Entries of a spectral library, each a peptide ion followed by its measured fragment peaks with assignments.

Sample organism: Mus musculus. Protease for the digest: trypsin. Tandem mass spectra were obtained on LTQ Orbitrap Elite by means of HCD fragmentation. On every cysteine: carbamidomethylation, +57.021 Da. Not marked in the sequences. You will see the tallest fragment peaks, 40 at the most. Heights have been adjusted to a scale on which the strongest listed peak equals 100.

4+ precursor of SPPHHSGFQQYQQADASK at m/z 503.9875
```text
136.0761|100 = imm. Y
157.0975|43 = a2
552.2552|37 = b10 2+
488.2270|35 = b9 2+
491.2469|34 = y5
730.3380|29 = y7-NH3
602.2798|26 = y6-NH3
496.7394|24
185.0928|23 = b2
305.1831|23 = y3
619.3058|23 = y6
234.1454|21 = y2
420.2102|20 = y4
424.1965|15 = b8 2+
432.7091|13
240.0983|12
129.1026|11 = y1-H2O
444.7110|10
389.2012|10
292.1295|10 = internal QY
508.7380|9
543.7454|9 = b10-NH3 2+
247.1075|9
747.3643|9 = y7
396.1834|9
147.1132|9 = y1
601.2981|9 = y6-H2O
713.3196|9
791.3618|8
129.0653|8
975.4325|8
919.4167|8
120.0814|8 = imm. F
847.3800|8 = b8
410.2008|7
543.2502|7 = b10-H2O 2+
474.2301|7
426.1633|7
479.7173|7 = b9-NH3 2+
235.1187|7 = internal PH
```
Estimated confidence: very strong

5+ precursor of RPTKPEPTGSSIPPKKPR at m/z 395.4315
```text
361.7380|100 = y6 2+
313.2115|37 = y5 2+
625.4163|33 = y5
129.1028|26
722.4696|15 = y6
355.2049|13
560.7928|12 = b11-H2O 2+
528.3626|10 = y4
400.2678|10 = y3
346.1992|9 = b6-H2O 2+
272.1722|9 = y2
175.1196|8 = y1
254.1621|8 = b2
231.1457|7
551.7874|7
482.7652|7 = b9 2+
171.1133|7 = internal PT-CO
262.1517|7
173.1290|7
199.1081|6 = internal PT
569.7964|6 = b11 2+
508.3204|6
226.1550|5 = internal KP
227.1030|5 = internal PE
241.4947|5 = y6 3+
517.2772|5 = b10-H2O 2+
483.2534|5
610.7903|5
285.8354|5
709.3997|5 = b6
445.2510|4 = b8-H2O 2+
237.1461|4
594.3374|4
306.1600|4
287.8384|4
403.7307|4 = b7 2+
473.7592|3 = b9-H2O 2+
454.2560|3 = b8 2+
663.3267|3
414.2477|3
```
Estimated confidence: very strong